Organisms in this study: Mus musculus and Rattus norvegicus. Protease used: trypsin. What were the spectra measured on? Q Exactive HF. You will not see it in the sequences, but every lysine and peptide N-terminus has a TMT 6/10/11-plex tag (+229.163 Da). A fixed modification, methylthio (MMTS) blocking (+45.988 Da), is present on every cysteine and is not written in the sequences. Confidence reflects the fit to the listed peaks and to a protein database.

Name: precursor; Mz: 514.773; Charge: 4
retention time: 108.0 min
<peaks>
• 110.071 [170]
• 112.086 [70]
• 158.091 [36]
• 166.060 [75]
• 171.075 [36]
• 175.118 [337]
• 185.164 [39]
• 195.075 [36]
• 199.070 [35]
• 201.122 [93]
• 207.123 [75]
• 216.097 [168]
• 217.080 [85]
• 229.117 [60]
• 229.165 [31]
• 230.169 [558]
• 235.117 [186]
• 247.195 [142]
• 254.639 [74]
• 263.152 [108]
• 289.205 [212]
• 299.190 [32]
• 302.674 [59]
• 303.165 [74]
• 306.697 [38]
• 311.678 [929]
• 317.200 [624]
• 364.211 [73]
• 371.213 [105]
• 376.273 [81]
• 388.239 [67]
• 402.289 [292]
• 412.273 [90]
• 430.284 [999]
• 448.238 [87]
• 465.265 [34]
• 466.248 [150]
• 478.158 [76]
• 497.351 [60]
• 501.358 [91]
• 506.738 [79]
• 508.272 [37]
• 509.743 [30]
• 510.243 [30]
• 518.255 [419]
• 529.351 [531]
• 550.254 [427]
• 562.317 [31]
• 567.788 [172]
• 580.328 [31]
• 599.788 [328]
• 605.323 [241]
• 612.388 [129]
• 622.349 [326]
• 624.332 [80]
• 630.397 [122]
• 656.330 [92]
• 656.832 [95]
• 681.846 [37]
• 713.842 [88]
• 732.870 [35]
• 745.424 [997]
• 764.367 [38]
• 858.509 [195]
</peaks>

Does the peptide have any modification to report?
Yes, it carries oxidation on M10.

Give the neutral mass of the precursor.
It is 2055.063 Da, since (m/z − 1.00728) × 4 gives that value.

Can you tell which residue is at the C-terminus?
R, arginine.

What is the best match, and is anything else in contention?
SIVTDLVSQM[+15.9949]DPHGRR
Estimated confidence: firm

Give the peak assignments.
- 110.071: imm(H)
- 112.086: imm(R-NH3)
- 158.091: y1-NH3
- 175.118: y1
- 199.070: int TD-H2O
- 201.122: int VT
- 207.123: int PH-CO
- 216.097: int SQ
- 217.080: int TD
- 229.117: int DL
- 230.169: whole tag
- 235.117: int PH
- 254.639: y4-NH3^2+
- 263.152: y4^2+
- 289.205: a1
- 303.165: y5-NH3^2+
- 311.678: y5^2+
- 317.200: b1
- 371.213: y3-NH3
- 388.239: y3
- 402.289: a2
- 412.273: b2-H2O
- 430.284: b2
- 448.238: int PHGR
- 478.158: int SQM[+15.9949]D
- 501.358: a3
- 506.738: y8^2+
- 508.272: y4-NH3
- 518.255: y9-CH4SO^2+
- 529.351: b3
- 550.254: y9^2+
- 567.788: y10-CH4SO^2+
- 599.788: y10^2+
- 605.323: y5-NH3
- 612.388: b4-H2O
- 622.349: y5
- 624.332: y11-CH4SO^2+
- 630.397: b4
- 656.330: y11^2+
- 656.832: y11^2+ M+1
- 681.846: y12-CH4SO^2+
- 713.842: y12^2+
- 745.424: b5
- 764.367: y13^2+
- 858.509: b6

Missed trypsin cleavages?
1, namely after R15.